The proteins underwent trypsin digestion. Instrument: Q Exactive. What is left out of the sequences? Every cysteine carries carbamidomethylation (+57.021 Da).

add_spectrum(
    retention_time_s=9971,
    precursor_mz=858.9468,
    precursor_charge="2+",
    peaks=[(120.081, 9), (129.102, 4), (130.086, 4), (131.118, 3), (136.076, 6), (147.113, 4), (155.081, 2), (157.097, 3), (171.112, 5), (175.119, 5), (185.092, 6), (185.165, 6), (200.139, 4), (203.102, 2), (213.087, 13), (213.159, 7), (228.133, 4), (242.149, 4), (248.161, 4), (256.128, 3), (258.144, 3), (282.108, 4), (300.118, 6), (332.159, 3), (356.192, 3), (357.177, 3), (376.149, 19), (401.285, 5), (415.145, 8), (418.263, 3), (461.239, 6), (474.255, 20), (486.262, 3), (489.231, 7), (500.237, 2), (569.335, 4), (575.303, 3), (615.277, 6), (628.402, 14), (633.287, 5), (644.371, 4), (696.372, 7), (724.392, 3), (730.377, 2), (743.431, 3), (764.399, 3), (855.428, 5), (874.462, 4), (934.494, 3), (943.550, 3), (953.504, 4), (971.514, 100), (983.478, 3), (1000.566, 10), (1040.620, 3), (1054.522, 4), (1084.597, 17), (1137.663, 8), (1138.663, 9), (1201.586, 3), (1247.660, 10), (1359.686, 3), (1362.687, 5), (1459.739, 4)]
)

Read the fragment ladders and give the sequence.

Since the precursor at m/z 858.9468 has charge 2+, its neutral mass is 1715.879 Da.

The y series is read from the C-terminus and starts from water plus a proton (19.018):
y1 175.119: +156.101 = R
y3 401.285: +226.166 = maybe L/I + L/I
y5 644.371: +243.086 = a gap (could be D + Q, or E + N, or G + W, in either order)
y7 874.462: +230.091 = a gap (could be E + T, or M + V, in either order)
y8 971.514: +97.052 = P
y9 1084.597: +113.083 = L/I
y10 1247.660: +163.063 = Y
y11 1362.687: +115.027 = D
y12 1459.739: +97.052 = P
Gap from the last y ion to MH+: 257.15 = a gap (could be E + K, or R + T, in either order)

The b ladder begins at 1.007 (a proton) and is read from the N-terminus:
b2 171.112: +170.105 = a gap (could be A + V, or G + L/I, in either order)
b3 258.144: +87.032 = S
b? 633.287: +375.143 = a gap that this step does not resolve

Putting the steps together: <gap 170.105>SPDYLP<gap 230.091><gap 243.086><gap 226.166>R. This is not a full sequence. Each L may be isoleucine.

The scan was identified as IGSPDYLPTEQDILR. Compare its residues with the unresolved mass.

IG weighs 170.106, for the gap of 170.105.
TE weighs 230.090, for the gap of 230.091.
QD weighs 243.086, for the gap of 243.086.
IL weighs 226.168, for the gap of 226.166.
The whole peptide comes to 1715.873 Da, against 1715.879 measured.

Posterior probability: 99%
Annotated peaks: 136.076 is imm. Y, 157.097 is int SP-CO, 171.112 is b2, 175.119 is y1, 185.092 is int SP, 213.087 is int PD, 258.144 is b3, 282.108 is int SPD-H2O, 300.118 is int SPD, 357.177 is int QDI, 376.149 is int PDY, 401.285 is y3, 486.262 is y8 2+, 489.231 is int PDYL, 615.277 is b6-H2O, 633.287 is b6, 644.371 is y5, 730.377 is y12 2+, 874.462 is y7, 953.504 is y8-H2O, 971.514 is y8, 1084.597 is y9, 1247.660 is y10, 1362.687 is y11, 1459.739 is y12